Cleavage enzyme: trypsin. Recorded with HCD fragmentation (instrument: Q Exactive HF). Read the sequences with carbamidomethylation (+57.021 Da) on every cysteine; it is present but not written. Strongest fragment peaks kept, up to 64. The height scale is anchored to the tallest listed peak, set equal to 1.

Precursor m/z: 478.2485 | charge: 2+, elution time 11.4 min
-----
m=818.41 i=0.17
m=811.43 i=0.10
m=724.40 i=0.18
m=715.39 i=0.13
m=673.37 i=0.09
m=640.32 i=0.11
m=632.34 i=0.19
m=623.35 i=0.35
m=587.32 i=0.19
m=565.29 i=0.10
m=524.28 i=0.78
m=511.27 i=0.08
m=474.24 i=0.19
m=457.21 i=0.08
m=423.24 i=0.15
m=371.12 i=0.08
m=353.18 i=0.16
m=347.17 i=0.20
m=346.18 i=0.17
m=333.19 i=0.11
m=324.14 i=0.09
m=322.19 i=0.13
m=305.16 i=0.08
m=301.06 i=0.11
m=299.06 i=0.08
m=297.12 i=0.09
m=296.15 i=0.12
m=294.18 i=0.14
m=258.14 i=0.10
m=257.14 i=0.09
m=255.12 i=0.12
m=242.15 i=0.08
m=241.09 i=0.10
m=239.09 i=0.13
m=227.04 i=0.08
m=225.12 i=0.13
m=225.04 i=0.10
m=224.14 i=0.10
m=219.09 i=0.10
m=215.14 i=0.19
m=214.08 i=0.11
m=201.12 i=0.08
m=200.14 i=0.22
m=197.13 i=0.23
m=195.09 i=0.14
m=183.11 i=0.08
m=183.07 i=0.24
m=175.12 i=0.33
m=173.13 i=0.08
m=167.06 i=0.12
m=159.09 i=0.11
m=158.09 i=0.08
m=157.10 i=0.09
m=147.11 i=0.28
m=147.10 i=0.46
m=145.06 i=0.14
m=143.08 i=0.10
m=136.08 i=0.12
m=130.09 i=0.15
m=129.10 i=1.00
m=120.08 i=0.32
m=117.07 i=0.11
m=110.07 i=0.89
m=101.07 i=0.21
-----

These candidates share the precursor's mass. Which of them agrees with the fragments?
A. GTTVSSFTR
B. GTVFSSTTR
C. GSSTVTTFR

Option C, GSSTVTTFR. Counting the matched b and y ions gives 2 for A, 2 for B and 8 for C.

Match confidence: very high
Fragment matches:
524.28 → y4
623.35 → y5
175.12 → y1
120.08 → imm F
724.40 → y6
423.24 → y3
145.06 → b2
322.19 → y2
117.07 → a2
214.08 → b3-H2O
811.43 → y7
305.16 → y2-NH3
158.09 → y1-NH3